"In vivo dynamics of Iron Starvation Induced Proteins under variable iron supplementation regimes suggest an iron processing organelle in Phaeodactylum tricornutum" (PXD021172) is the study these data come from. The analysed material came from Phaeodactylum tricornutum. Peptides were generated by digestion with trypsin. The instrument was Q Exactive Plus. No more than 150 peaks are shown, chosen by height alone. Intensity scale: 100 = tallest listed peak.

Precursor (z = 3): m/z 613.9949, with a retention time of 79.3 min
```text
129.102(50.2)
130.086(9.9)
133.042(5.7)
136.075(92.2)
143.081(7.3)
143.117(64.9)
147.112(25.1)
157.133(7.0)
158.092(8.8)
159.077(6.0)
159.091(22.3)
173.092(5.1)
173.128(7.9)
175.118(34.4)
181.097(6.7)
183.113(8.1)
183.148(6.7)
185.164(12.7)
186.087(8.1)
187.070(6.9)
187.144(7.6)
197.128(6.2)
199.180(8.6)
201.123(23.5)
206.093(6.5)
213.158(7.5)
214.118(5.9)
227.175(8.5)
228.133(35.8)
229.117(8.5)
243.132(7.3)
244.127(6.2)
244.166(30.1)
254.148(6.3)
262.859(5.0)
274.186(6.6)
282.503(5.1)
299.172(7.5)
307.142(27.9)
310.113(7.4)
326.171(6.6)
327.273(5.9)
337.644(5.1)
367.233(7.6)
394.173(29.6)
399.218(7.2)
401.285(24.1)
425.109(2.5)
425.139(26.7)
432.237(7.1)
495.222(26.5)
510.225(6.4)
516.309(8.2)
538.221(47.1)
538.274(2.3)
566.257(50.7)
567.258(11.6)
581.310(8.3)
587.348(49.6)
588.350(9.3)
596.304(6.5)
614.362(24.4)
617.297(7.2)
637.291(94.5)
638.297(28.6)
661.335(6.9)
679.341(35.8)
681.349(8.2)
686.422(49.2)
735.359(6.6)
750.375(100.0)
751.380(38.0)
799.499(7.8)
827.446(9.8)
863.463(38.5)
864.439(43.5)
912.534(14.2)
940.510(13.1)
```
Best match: [Carbamidomethyl]-DHDLVILLNAIATSC[Carbamidomethyl]K - 0.35 or DH[Carbamidomethyl]DLVILLNAIATSC[Carbamidomethyl]K - 0.25 or D[Carbamidomethyl]HDLVILLNAIATSC[Carbamidomethyl]K - 0.10 or something else - 0.30
The fragments leave the site open.
Observed mass: 1838.963 Da
What each peak is, assuming the first:
| m/z | ion |
|---|---|
| 750.38 | b6 |
| 637.29 | b5 |
| 566.26 | y5 |
| 129.10 | y1-H2O |
| 538.22 | b4 |
| 863.46 | b7 |
| 751.38 | b6 isotope |
| 228.13 | int LN |
| 679.34 | y6 |
| 394.17 | y3 |
| 638.30 | b5 isotope |
| 307.14 | y2 |
| 425.14 | b3 |
| 495.22 | y4 |
| 147.11 | y1 |
| 201.12 | int DL-CO |
| 185.16 | int LV-CO |
| 567.26 | y5 isotope |
| 130.09 | y1-NH3 |
| 158.09 | int NA-CO |
| 199.18 | int IL-CO |
| 229.12 | int DL |
| 227.18 | int IL |
| 581.31 | b10 2+ |
| 186.09 | int NA |
| 213.16 | int LV |
| 299.17 | int LNA |
| 310.11 | b2 |
| 432.24 | b7 2+ |
| 661.34 | y6-H2O |
| 510.23 | a4 |
| 133.04 | immonium C(cam) |
| 173.09 | int AT |